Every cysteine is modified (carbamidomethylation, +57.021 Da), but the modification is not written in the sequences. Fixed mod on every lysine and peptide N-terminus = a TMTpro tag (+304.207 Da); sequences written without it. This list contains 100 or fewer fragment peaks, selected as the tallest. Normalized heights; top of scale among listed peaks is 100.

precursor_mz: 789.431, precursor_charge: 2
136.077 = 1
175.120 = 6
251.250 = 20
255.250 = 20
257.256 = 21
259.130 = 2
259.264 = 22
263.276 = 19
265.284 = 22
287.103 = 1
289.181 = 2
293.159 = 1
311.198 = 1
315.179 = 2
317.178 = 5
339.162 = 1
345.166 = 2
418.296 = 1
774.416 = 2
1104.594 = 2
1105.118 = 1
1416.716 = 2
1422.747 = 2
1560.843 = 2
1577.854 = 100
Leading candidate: LEQETAQWLR
Est. probability: 0.90
Mods: only the fixed ones
Share of listed intensity explained: 43%
Backbone bonds with an ion: 4 of 9
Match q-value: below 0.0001
Protein match: Phosphoglucomutase-2 (Pgm2, G3IFE7)
Location: 23-32
Species: Cricetulus griseus
Precursor neutral mass: 1576.847 Da
Order taken from the database: E2-E4, T5-Q7, W8-L9
What each peak is: 1577.854: precursor, 175.120: y1, 1104.594: b7, 774.416: y6, 418.296: b1

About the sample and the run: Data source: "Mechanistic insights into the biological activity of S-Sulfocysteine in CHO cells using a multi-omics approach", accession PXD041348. Species: Cricetulus griseus. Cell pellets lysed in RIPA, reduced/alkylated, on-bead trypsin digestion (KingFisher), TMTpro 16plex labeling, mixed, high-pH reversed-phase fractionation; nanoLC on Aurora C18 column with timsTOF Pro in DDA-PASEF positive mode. Sample conditions: run type: fraction series; strain: CHO-K1 GS; material: cells; extract: tryptic peptides, high pH reversed-phase fraction; fraction: fraction 3. Proteolysis: trypsin. Instrument | timsTOF Pro.